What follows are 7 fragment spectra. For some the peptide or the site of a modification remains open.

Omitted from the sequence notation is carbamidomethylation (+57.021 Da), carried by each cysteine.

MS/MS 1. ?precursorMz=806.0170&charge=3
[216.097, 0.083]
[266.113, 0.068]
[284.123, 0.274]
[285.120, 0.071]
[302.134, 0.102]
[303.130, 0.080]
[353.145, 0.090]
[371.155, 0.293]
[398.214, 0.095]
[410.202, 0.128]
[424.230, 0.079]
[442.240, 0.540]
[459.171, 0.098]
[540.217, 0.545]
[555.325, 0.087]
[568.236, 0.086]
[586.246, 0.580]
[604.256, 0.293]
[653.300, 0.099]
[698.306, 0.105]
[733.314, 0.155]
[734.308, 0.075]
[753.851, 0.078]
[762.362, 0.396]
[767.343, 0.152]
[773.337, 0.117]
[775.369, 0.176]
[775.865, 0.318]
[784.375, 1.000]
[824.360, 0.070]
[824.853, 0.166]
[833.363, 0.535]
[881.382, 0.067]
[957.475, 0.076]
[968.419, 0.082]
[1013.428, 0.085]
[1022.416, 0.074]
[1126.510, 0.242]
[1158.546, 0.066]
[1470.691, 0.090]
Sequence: (+42.01)-ASTSNTFPPSQSNSSNNLPTS(+79.97)R, probability 75%; alternatively (+42.01)-ASTSNTFPPSQSNSSNNLPT(+79.97)SR, probability 25%
The peaks do not settle the modification site.
Assigned peaks (first sequence): 216.097 internal NT | 284.123 b3-18 | 285.120 internal TSN-18 | 302.134 b3 | 303.130 internal TSN | 371.155 b4-18 | 410.202 internal PPSQ | 442.240 y4-98 | 540.217 y4 | 555.325 y5-98 | 586.246 b6-18 | 604.256 b6 | 653.300 y5 | 733.314 b7-18 | 734.308 b7-18 isotope | 767.343 y6 | 784.375 y15-98^2+ | 824.360 y15-18^2+ | 824.853 y15-17^2+ | 833.363 y15^2+ | 881.382 y7 | 957.475 y9-98 | 968.419 y8 | 1158.546 y11-98 | 1470.691 y14-98

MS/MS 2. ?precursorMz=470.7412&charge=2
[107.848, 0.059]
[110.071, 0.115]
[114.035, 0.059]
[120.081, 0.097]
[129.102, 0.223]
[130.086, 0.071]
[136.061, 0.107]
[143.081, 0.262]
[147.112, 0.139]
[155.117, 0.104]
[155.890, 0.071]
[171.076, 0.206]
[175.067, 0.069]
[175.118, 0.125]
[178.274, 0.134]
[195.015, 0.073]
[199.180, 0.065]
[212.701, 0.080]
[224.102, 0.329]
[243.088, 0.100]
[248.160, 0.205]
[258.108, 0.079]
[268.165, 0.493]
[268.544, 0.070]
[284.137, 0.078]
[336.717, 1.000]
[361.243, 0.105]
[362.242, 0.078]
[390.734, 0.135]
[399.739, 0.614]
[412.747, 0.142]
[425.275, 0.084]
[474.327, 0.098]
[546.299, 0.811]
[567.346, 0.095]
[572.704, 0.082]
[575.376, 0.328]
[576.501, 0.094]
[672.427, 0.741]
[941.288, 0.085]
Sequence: S(+79.97)TPTLITK, probability 50%; alternatively ST(+79.97)PTLITK, probability 45%
The peaks do not settle the modification site.
Assigned peaks (first sequence): 129.102 y1-18 | 130.086 y1-17 | 147.112 y1 | 171.076 b2-98 | 248.160 y2 | 336.717 y6^2+ | 361.243 y3 | 425.275 internal PTLI | 474.327 y4 | 575.376 y5 | 672.427 y6

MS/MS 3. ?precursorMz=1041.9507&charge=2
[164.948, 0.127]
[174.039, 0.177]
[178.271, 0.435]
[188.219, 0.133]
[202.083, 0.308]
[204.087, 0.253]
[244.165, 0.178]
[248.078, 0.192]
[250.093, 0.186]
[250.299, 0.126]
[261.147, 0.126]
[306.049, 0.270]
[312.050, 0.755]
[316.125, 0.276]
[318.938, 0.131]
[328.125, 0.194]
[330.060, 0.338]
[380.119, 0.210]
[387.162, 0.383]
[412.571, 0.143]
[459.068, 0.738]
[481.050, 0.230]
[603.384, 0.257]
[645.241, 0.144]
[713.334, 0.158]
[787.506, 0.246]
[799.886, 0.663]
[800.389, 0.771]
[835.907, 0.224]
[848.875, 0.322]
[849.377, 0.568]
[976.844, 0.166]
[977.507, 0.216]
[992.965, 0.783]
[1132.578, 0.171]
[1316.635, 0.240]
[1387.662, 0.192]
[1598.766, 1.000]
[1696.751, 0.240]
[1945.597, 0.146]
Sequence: not identified

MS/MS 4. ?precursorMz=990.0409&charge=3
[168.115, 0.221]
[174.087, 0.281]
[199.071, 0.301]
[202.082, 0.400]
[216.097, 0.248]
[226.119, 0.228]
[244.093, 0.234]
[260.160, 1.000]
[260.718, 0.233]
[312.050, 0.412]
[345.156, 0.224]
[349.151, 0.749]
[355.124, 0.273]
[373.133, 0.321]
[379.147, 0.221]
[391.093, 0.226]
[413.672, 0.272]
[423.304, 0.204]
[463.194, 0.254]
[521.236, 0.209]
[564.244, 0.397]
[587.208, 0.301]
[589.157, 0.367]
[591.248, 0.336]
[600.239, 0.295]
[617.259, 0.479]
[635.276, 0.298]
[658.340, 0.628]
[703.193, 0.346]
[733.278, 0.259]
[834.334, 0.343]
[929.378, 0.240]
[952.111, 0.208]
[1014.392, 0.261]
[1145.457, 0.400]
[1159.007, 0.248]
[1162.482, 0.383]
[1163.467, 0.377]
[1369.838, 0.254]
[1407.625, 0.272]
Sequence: no peptide assigned

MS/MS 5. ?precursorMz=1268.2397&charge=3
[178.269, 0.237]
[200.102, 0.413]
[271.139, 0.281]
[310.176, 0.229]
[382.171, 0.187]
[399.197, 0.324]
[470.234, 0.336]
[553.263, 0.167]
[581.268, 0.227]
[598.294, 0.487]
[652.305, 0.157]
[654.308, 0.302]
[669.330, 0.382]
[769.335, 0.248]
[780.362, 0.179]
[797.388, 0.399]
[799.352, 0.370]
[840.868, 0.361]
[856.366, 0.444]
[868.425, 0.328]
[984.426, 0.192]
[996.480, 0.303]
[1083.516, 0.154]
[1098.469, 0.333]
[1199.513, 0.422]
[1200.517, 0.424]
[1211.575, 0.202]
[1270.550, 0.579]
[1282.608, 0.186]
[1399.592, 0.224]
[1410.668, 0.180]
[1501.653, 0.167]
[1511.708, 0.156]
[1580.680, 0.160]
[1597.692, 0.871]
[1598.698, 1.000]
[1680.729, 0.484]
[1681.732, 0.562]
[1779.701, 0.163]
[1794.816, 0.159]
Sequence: AQAQAQAQAQSQAQTSIEALT(+79.97)PTEATNQSDTNEYK, probability 98%
Assigned peaks: 200.102 b2 | 271.139 b3 | 310.176 y2 | 382.171 b4-17 | 399.197 b4 | 470.234 b5 | 553.263 y4 | 581.268 b6-17 | 598.294 b6 | 652.305 b7-17 | 654.308 y5 | 669.330 b7 | 769.335 y6 | 780.362 b8-17 | 797.388 b8 | 799.352 y14^2+ | 840.868 y15-98^2+ | 856.366 y7 | 868.425 b9 | 984.426 y8 | 996.480 b10 | 1083.516 b11 | 1098.469 y9 | 1199.513 y10 | 1200.517 y10 isotope | 1211.575 b12 | 1270.550 y11 | 1282.608 b13 | 1399.592 y12 | 1410.668 b14 | 1511.708 b15 | 1597.692 y14 | 1598.698 y14 isotope | 1680.729 y15-98 | 1681.732 y15-98 isotope

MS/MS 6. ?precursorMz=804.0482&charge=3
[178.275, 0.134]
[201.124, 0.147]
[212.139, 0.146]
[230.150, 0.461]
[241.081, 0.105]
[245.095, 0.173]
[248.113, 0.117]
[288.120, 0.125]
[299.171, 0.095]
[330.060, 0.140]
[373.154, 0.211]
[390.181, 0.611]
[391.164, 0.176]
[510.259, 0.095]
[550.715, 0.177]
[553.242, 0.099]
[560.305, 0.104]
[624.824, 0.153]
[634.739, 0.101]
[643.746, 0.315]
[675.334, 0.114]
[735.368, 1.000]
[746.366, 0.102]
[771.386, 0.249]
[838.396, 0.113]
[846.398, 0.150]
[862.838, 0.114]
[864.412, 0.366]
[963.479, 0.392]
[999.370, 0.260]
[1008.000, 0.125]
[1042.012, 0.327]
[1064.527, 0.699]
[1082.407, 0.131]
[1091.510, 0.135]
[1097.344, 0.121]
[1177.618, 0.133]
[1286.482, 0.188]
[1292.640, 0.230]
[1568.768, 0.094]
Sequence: unassigned

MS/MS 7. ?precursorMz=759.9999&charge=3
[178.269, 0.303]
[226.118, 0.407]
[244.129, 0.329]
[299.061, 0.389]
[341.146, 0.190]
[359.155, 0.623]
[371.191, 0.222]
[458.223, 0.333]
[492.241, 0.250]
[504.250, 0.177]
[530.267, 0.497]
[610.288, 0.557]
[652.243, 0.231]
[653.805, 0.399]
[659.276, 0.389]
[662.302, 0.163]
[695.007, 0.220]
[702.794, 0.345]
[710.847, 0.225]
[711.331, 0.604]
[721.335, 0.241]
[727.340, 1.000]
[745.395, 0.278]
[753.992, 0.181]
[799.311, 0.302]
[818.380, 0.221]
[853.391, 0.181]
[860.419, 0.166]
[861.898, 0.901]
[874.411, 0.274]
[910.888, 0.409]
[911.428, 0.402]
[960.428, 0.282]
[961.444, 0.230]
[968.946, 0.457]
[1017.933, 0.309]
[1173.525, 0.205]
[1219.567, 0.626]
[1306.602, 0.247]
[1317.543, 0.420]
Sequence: DKDVSDTLSPDFDSKGS(+79.97)ATGR, probability 70%; alternatively DKDVSDTLSPDFDSKGSAT(+79.97)GR, probability 20%
The peaks do not settle the modification site.
Assigned peaks (first sequence): 226.118 b2-18 | 244.129 b2 | 341.146 b3-18 | 359.155 b3 | 458.223 b4 | 504.250 y10-98^2+ | 530.267 y6-98 | 610.288 y12-98^2+ | 653.805 y13-98^2+ | 659.276 y12^2+ | 702.794 y13^2+ | 727.340 parent-98^3+ | 745.395 y8-98 | 753.992 parent-18^3+ | 818.380 y16-98^2+ | 860.419 y9-98 | 861.898 y17-98^2+ | 874.411 b8 | 910.888 y17^2+ | 911.428 y18-98^2+ | 960.428 y18^2+ | 961.444 b9 | 968.946 y19-98^2+ | 1017.933 y19^2+ | 1173.525 b11 | 1219.567 y12-98 | 1306.602 y13-98 | 1317.543 y12

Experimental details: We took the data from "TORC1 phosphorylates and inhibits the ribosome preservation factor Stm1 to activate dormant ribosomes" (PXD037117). Species listed for the study: Saccharomyces cerevisiae and Homo sapiens. Instrument of acquisition: Orbitrap Fusion Lumos.